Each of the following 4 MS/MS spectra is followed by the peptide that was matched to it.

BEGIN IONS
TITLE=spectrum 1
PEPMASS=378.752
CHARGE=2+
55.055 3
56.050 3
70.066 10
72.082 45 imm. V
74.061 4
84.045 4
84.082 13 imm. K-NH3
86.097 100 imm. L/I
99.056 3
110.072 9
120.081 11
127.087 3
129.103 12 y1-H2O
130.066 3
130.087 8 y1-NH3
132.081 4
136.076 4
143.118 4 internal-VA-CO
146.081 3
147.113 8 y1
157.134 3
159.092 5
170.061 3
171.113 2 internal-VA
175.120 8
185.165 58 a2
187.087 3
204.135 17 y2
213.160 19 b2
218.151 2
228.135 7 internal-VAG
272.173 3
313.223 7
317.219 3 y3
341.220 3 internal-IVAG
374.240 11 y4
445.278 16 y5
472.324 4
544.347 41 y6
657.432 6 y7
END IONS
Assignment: VIVAGIGK (0.99)

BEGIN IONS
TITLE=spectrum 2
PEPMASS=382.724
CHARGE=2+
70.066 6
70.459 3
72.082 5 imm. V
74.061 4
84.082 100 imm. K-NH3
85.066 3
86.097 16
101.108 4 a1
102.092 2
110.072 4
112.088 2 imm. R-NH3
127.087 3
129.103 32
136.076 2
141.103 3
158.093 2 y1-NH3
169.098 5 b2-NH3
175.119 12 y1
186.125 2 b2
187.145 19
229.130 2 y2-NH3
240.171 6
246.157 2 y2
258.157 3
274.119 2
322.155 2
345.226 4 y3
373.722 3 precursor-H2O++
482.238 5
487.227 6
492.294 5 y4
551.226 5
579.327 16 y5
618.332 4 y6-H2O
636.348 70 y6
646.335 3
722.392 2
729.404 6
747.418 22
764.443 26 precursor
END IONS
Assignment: KGSFVAR (0.98)

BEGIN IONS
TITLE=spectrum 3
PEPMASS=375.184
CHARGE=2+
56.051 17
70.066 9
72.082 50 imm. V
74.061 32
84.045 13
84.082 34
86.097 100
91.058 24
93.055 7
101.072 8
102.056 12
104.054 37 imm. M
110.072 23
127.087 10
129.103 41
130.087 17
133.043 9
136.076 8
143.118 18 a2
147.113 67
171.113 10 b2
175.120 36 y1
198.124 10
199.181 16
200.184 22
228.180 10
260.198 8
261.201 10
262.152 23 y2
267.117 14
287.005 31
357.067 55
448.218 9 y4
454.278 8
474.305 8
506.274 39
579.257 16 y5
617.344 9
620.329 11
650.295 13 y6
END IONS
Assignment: VAMADSR (0.90)

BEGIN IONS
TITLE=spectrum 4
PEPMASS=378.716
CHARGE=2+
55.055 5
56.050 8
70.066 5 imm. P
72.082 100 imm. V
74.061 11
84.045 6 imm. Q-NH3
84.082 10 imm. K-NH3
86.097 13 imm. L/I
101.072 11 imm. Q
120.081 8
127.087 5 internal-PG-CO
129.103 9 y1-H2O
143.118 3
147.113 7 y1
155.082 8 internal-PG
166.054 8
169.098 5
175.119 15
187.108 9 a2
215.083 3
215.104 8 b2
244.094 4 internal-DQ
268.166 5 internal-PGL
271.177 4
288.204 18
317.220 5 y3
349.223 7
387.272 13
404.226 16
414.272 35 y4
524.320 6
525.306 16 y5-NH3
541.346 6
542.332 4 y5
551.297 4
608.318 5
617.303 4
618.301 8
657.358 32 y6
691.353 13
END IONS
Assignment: VDQPGLK (0.95)

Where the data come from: This sample is of Enterobacter cloacae origin. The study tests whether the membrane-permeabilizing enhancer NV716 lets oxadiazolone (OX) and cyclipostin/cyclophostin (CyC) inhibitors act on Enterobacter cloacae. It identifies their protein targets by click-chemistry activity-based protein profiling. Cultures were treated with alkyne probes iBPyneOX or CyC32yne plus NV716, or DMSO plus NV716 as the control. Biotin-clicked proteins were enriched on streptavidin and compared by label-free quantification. Experimental condition: strain: ATCC 23355; material: cell lysate; extract: streptavidin enrichment of click-labelled proteins. Protease: trypsin. Spectra were acquired on Q Exactive Plus. These are deconvoluted peaks, so an ion of higher charge, the precursor included, can appear at its 1+ m/z.